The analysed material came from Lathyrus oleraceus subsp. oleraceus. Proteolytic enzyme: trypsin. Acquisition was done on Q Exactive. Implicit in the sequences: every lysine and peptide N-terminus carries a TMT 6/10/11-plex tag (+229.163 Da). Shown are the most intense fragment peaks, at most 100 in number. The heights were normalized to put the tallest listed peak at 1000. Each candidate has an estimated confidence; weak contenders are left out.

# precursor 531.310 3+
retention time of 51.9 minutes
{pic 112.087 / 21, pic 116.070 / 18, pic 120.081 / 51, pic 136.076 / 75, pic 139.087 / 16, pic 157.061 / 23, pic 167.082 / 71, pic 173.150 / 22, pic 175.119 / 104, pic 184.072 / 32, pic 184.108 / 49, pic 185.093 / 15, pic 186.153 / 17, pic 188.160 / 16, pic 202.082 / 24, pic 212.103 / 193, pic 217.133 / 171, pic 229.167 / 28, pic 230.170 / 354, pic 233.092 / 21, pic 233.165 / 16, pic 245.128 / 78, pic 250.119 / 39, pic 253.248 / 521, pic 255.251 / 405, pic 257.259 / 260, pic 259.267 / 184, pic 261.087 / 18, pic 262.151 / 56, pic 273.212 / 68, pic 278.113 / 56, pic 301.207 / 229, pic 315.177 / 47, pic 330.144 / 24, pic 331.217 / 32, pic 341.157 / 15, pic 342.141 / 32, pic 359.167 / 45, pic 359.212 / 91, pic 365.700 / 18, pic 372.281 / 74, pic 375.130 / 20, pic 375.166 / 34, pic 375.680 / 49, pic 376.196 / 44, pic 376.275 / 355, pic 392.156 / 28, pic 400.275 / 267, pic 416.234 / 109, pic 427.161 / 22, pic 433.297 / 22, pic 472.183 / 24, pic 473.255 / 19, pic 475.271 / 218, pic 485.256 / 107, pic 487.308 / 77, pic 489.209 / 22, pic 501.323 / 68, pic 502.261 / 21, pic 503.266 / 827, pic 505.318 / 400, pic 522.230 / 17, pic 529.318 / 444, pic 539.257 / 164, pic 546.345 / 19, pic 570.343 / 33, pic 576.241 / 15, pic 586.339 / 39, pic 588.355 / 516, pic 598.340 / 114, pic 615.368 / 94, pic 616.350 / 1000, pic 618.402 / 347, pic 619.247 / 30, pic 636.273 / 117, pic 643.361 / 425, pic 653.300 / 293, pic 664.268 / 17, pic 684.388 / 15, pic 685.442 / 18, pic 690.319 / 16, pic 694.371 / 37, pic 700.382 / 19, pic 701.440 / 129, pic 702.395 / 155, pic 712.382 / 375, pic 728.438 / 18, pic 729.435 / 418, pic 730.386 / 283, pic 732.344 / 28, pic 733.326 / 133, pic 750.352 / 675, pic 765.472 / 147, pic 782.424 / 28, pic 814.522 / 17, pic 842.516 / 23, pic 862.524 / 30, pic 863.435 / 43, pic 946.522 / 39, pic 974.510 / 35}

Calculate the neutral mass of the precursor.
The neutral mass is 1590.908 Da, from (m/z − 1.00728) × 3.

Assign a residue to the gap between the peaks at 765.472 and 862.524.
gap=97.052; residue=proline (P); residue mass=97.053

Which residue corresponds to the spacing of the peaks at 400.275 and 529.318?
They sit 129.043 apart, and that matches glutamate (E) (residue mass 129.043).

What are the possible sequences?
AVENSPFLEK
Estimated confidence: confident, 99%
Not ruled out: none in contention

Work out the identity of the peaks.
b3 (529.318); b4 (643.361); y2 (505.318); b5-H2O (712.382); y1 (376.275); intact tag (230.170); y3 (618.402); b5 (730.386); b2 (400.275); b1 (301.207); a5 (702.395); y4 (765.472); a4 (615.368); y2-H2O (487.308); a2 (372.281); a1 (273.212); a3 (501.323); immonium F (120.081); a7 (946.522); b7 (974.510); y5 (862.524)
Another precursor seems to contribute: EGSLLLPNYNSR (3+), giving y1 (175.119); y2 (262.151); y3 (376.196); b2 (416.234); b3 (503.266); y4 (539.257); b4 (616.350); y5 (653.300); b5 (729.435); y6 (750.352); b6 (842.516); y7 (863.435)